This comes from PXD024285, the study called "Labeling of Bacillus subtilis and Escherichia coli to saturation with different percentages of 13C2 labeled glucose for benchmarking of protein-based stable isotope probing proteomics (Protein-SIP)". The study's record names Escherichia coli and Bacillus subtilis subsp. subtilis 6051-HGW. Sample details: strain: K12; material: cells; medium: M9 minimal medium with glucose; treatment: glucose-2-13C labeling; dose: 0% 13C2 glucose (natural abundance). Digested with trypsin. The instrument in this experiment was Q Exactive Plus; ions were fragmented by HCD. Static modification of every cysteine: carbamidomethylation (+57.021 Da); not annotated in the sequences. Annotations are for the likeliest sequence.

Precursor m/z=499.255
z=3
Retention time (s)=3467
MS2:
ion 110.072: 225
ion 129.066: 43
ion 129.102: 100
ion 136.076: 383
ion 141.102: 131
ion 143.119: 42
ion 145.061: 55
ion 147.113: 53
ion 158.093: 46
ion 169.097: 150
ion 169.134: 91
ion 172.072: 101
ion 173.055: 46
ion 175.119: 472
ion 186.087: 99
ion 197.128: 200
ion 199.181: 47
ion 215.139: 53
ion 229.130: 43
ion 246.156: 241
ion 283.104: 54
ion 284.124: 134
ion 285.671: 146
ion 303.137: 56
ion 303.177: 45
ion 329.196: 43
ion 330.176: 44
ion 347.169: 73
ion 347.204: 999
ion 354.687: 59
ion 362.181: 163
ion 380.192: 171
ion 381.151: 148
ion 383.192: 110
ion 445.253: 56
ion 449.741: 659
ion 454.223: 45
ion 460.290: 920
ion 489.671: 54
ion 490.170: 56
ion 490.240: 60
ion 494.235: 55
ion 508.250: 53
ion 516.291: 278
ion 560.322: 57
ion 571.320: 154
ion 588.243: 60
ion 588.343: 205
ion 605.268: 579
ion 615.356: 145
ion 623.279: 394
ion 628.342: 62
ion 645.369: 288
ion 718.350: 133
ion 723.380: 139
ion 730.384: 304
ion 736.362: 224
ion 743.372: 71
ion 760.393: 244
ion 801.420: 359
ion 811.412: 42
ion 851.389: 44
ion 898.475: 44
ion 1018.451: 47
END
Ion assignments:
ion	m/z
y1 +R	175.119
y2 +A	246.156
y3 +T	347.204
y4 +L	460.290
y5 +Q	588.343
y6 +G	645.369
y7 +N(deam)	760.393
b3 +EIH	380.192
b4 +Q	508.250
b5 +D	623.279
b6 +L	736.362
b7 +N(deam)	851.389
y1-NH3	158.093
y2-NH3	229.130
y3-H2O	329.196
y3-NH3	330.176
y5-NH3	571.320
y5-H2O 2+	285.671
y6-NH3	628.342
y7-NH3	743.372
b3-H2O	362.181
b4-H2O	490.240
b5-H2O	605.268
b5-H2O 2+	303.137
b6-H2O	718.350
b9-H2O	1018.451
a2	215.139
internal N(deam)G-CO	145.061
internal N(deam)G	173.055
internal GQ	186.087
internal HQD	381.151
internal IHQD	494.235
immonium H	110.072
Candidates:
#1 EIHQDLN(deam)GQLTAR: almost certain
Elemental formula: C62H102N20O23 | Calculated monoisotopic mass: 1494.7427 Da | Intensity explained: 62% | Bond coverage: 10 of 12 | Source protein: Phospho-2-dehydro-3-deoxyheptonate aldolase, Tyr-sensitive (aroF, P00888) | Residues the ladder does not order: E1-H3